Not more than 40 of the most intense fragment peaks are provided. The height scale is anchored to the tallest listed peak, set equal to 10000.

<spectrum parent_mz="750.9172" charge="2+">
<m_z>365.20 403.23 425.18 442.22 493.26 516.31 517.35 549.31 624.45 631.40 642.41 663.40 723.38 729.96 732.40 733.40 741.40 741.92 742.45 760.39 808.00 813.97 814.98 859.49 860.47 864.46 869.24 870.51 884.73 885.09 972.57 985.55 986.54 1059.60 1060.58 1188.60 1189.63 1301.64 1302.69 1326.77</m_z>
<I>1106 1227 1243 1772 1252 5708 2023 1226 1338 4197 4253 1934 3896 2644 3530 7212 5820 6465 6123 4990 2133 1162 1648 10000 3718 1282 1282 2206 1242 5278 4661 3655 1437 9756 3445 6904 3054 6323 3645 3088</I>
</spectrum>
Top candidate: AKLESLVEDLIDR (confident, 99%)
Explained intensity: 71%
Backbone bonds with an ion: 10 of 12
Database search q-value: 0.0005
Protein: Chaperone protein DnaK (dnaK, A0A1E7YMD0)
Protein's organism: Acidithiobacillus caldus
Neutral mass: 1499.820 Da
Order not shown by the fragments: A1-K2, I11-D12
Fragment ions: 859.49 [y7] | 1059.60 [y9] | 1188.60 [y10] | 741.92 [precursor-H2O^2+] | 1301.64 [y11] | 741.40 [b7] | 516.31 [y4] | 760.39 [y6] | 972.57 [y8] | 642.41 [b6] | 631.40 [y5] | 860.47 [y7 13C] | 985.55 [b9] | 1302.69 [y11 13C] | 1060.58 [y9 13C] | 1326.77 [b12] | 1189.63 [y10 13C] | 870.51 [b8] | 517.35 [y4 13C] | 442.22 [b4] | 986.54 [b9 13C] | 624.45 [b6-H2O] | 493.26 [b9^2+] | 425.18 [b4-NH3] | 403.23 [y3]

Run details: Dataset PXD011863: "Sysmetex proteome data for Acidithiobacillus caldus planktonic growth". Organism: Acidithiobacillus caldus. Recorded for this sample: material: planktonic cells. The peptides result from digestion with trypsin. MS/MS acquired on LTQ Orbitrap Elite. The fragment scans are low resolution (about ±0.5 m/z).